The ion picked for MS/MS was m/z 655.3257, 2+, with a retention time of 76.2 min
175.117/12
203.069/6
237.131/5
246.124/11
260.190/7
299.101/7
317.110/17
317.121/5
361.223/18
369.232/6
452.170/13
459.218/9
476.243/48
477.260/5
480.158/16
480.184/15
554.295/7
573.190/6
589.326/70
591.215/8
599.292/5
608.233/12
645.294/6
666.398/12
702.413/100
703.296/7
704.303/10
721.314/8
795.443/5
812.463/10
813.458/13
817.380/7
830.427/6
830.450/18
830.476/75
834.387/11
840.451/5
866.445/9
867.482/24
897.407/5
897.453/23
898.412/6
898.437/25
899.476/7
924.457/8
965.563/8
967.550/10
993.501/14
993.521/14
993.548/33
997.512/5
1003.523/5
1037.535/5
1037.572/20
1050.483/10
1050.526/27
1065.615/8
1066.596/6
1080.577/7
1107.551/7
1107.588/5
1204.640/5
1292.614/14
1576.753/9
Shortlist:
1. DSNYQLLDSVR (very strong, 99%)
Modified residues: none; Calculated monoisotopic mass: 1308.6310 Da; Error: +4.5 ppm; Share of listed intensity explained: 52%; Protein: Glutamate dehydrogenase (D915_003019, A0A4E0RBR4); Protein's organism: Fasciola hepatica; Residues whose order the peaks leave open: D1-S2, S9-V10
Annotated peaks:
y6 702.413
y7 830.476
y5 589.326
y4 476.243
y8 993.548
y3 361.223
b3 317.110
y7-NH3 813.458
y1 175.117
b5 608.233
b7 834.387
y7-H2O 812.463
y4-NH3 459.218
b5-NH3 591.215
b6 721.314
b3-H2O 299.101
b6-H2O 703.296
y9^2 554.295
b7-NH3 817.380
b2 203.069
y9 1107.588
Likely interfering peptide: C[Carbamidomethyl]ILEEPLSPPR (2+, m/z 655.84): b5 645.294, y6 666.398, y7 795.443, y9 1037.572

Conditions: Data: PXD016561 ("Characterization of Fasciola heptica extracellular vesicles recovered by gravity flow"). Sample organism: Fasciola hepatica. Peptides were generated by digestion with trypsin.